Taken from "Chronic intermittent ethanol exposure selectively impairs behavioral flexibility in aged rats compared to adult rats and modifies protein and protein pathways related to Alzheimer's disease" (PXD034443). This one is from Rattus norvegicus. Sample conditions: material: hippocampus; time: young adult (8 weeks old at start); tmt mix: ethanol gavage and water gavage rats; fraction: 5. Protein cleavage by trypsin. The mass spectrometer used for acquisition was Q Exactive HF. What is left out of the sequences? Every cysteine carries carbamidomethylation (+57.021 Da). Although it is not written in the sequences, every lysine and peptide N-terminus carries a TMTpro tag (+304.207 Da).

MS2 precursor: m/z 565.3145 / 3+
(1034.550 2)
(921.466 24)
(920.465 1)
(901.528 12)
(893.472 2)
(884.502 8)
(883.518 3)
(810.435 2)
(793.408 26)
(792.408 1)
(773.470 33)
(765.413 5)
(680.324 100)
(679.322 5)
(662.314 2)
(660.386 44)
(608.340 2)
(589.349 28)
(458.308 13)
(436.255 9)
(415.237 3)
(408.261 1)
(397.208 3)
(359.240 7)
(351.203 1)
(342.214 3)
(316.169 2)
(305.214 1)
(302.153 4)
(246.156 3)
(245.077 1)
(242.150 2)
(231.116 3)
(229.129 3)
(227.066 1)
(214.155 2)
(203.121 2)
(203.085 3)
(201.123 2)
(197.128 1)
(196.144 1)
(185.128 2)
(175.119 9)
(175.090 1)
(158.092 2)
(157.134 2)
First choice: MEDIQLAMVIAR
Match confidence: 0.99
Close rivals: none
Error: -0.6 ppm; Explained intensity: 94%; Cleavages seen: 10 of 11; Source protein: Dmx-like 2 (Dmxl2, F1M3W5); Residues: 1746-1757; Measured neutral mass: 1692.922 Da
Interpreted peaks:
680.324  b3
660.386  y6
773.470  y7
589.349  y5
793.408  b4
921.466  b5
458.308  y4
901.528  y8
436.255  b1
175.119  y1
884.502  y8-NH3
359.240  y3
765.413  a4
302.153  internal-AMV
229.129  y2-NH3
246.156  y2
203.085  internal-AM
342.214  y3-NH3
415.237  internal-LAMV
231.116  internal-MV
242.150  internal-IQ
893.472  a5
185.128  internal-LA
1034.550  b6
203.121  internal-MV-CO
316.169  internal-LAM
157.134  internal-LA-CO
662.314  b3-H2O
214.155  internal-IQ-CO
158.092  y1-NH3
175.090  internal-AM-CO
245.077  internal-ED
227.066  internal-ED-H2O
408.261  a1
305.214  whole tag